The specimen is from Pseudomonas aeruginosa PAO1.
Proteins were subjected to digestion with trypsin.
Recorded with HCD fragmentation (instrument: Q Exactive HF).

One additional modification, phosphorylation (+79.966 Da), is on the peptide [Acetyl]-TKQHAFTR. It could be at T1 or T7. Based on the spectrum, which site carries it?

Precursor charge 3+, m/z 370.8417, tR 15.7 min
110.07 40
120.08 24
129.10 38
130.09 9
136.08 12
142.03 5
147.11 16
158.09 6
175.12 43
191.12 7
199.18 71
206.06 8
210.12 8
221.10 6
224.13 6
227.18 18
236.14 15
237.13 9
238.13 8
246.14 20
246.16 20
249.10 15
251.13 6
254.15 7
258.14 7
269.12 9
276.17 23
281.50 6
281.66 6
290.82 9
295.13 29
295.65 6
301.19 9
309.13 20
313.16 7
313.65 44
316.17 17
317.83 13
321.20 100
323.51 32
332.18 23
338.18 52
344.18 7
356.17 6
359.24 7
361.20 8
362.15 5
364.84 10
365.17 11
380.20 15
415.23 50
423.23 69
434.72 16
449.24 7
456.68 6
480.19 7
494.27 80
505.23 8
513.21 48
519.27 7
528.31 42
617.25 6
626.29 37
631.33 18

The evidence from y2 at 276.17, y3 at 423.23 and y4 at 494.27 fits T1 and not T7. The peptide is [Acetyl]-T[Phospho]KQHAFTR; the site is T1.

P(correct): 98%
Ion assignments:
175.12 → y1
276.17 → y2
423.23 → y3
494.27 → y4
631.33 → y5
316.17 → y5++
380.20 → y6++
480.19 → b3
617.25 → b4
309.13 → b4++
158.09 → y1-NH3
254.15 → b2-H3PO4
519.27 → b4-H3PO4
295.65 → b5-H3PO4++
338.18 → prec-H3PO4+++
364.84 → prec-H2O+++
365.17 → prec-NH3+++
110.07 → imm H
120.08 → imm F